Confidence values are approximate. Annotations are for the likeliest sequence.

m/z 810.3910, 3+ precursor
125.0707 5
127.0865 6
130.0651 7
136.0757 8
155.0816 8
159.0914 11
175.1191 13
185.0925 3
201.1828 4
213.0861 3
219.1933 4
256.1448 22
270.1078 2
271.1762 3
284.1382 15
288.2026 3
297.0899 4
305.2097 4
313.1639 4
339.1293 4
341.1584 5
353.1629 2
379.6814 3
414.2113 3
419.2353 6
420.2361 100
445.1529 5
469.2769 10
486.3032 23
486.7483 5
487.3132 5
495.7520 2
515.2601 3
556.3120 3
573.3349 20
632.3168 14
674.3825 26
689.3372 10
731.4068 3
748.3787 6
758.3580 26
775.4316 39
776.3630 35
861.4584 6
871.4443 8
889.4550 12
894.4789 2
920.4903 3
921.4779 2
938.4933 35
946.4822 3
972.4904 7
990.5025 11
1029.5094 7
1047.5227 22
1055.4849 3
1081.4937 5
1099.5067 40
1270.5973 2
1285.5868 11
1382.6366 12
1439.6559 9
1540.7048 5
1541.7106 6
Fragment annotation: 127.0865 internal-GP-CO | 136.0757 immonium Y | 155.0816 internal-GP | 159.0914 immonium W | 175.1191 y1 | 185.0925 internal-SP | 213.0861 internal-PD | 256.1448 internal-PW-CO | 270.1078 internal-PDG | 271.1762 y2-NH3 | 284.1382 internal-PW | 288.2026 y2 | 305.2097 whole tag | 341.1584 internal-GPW | 420.2361 b1 | 445.1529 internal-PWC[+58.0055] | 469.2769 y4-NH3 | 486.3032 y4 | 556.3120 y5-NH3 | 573.3349 y5 | 632.3168 b3 | 674.3825 y6 | 689.3372 b4 | 758.3580 b5-H2O | 775.4316 y7 | 861.4584 a6 | 871.4443 b6-H2O | 889.4550 b6 | 920.4903 y8-H2O | 938.4933 y8 | 972.4904 b7-H2O | 990.5025 b7 | 1029.5094 b8-H2O | 1047.5227 b8 | 1081.4937 y9-H2O | 1099.5067 y9 | 1285.5868 y10 | 1382.6366 y11 | 1439.6559 y12 | 1540.7048 y13 | 1541.7106 y13 13C
Putative peptide: [+304.2054]-N[+0.9840]PDGSITGPWC[+58.0055]YTTSPTLR
Posterior probability: 0.90
Source protein: Prothrombin (F2, P00735)

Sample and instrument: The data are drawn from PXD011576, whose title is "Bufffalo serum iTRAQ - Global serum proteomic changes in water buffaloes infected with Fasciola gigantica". Species: Bos taurus. The sample: material: serum; extract: abundant protein depletion (ProteoMiner), tryptic peptides. Digestion protease: trypsin. Peptides were fragmented with HCD and the spectra were recorded on LTQ Orbitrap.